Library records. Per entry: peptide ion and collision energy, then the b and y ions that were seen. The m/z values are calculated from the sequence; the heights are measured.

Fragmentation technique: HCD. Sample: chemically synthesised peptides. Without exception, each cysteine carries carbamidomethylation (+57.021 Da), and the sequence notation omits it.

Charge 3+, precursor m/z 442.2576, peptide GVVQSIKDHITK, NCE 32
147.113	25	y(1)+
157.097	34	b(2)+
248.160	30	y(2)+
256.166	6	b(3)+
361.245	5	y(3)+
371.216	8	y(6)++
384.224	2	b(4)+
427.758	2	y(7)++
471.274	38	y(8)++
482.764	2	b(9)++
498.303	14	y(4)+
535.304	33	y(9)++
584.838	100	y(10)++
613.330	16	y(5)+
741.425	16	y(6)+
854.509	7	y(7)+
941.541	33	y(8)+

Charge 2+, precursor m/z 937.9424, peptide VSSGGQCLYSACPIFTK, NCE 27
147.113	17	y(1)+
187.108	9	b(2)+
248.160	36	y(2)+
331.161	3	b(4)+
388.183	6	b(5)+
395.229	61	y(3)+
508.313	5	y(4)+
516.241	17	b(6)+
605.366	93	y(5)+
676.272	13	b(7)+
680.325	3	y(11)++
744.355	6	y(12)++
765.396	41	y(6)+
789.356	13	b(8)+
801.376	4	y(14)++
836.433	30	y(7)+
844.892	6	y(15)++
888.408	6	y(16)++
923.466	100	y(8)+
952.419	11	b(9)+
1086.529	97	y(9)+
1199.613	46	y(10)+
1270.519	8	b(12)+
1359.644	48	y(11)+
1480.656	4	b(14)+
1487.702	4	y(12)+
1544.724	5	y(13)+
1601.745	4	y(14)+

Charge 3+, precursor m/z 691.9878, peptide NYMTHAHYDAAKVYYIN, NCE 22
133.061	100	y(1)+
246.145	27	y(2)+
278.114	43	b(2)+
409.154	15	b(3)+
409.208	6	y(3)+
428.182	12	b(7)++
509.714	10	b(8)++
510.202	6	b(4)+
567.227	17	b(9)++
572.271	5	y(4)+
602.746	7	b(10)++
638.264	5	b(11)++
647.261	4	b(5)+
678.833	2	y(11)++
702.312	7	b(12)++
714.351	4	y(12)++
718.298	4	b(6)+
751.846	14	b(13)++
782.881	10	y(13)++
799.435	3	y(6)+
833.405	55	y(14)++
855.357	13	b(7)+
870.472	5	y(7)+
898.925	91	y(15)++
914.909	56	b(15)++
941.509	6	y(8)+
971.451	62	b(16)++
980.457	5	y(16)++
1018.420	2	b(8)+
1056.536	8	y(9)+
1133.447	3	b(9)+
1204.484	2	b(10)+
1219.599	5	y(10)+
1275.521	9	b(11)+
1356.658	2	y(11)+
1403.616	1	b(12)+

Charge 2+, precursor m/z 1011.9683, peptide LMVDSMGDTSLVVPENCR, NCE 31
175.119	6	y(1)+
245.132	12	b(2)+
449.193	6	y(3)+
675.288	100	y(5)+
774.356	31	y(6)+
873.425	19	y(7)+
986.509	7	y(8)+
1073.541	14	y(9)+
1174.589	20	y(10)+
1289.615	5	y(11)+
1346.637	26	y(12)+
1477.677	9	y(13)+
1564.709	7	y(14)+
1679.736	10	y(15)+
1778.805	6	y(16)+

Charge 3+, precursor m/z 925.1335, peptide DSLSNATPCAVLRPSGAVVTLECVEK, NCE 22
203.066	3	b(2)+
316.150	7	b(3)+
403.182	9	b(4)+
517.225	3	b(5)+
535.254	1	y(4)+
588.262	16	b(6)+
664.297	2	y(5)+
689.310	17	b(7)+
693.346	3	b(13)++
694.858	3	y(13)++
772.909	7	y(14)++
777.381	2	y(6)+
785.388	1	b(15)++
829.451	8	y(15)++
849.417	2	b(17)++
878.429	4	y(7)+
878.985	5	y(16)++
898.952	2	b(18)++
948.486	2	b(19)++
977.497	3	y(8)+
1043.045	100	y(19)++
1093.569	40	y(20)++
1116.499	2	b(11)+
1129.088	18	y(21)++
1186.109	16	y(22)++
1229.625	18	y(23)++
1388.709	5	y(13)+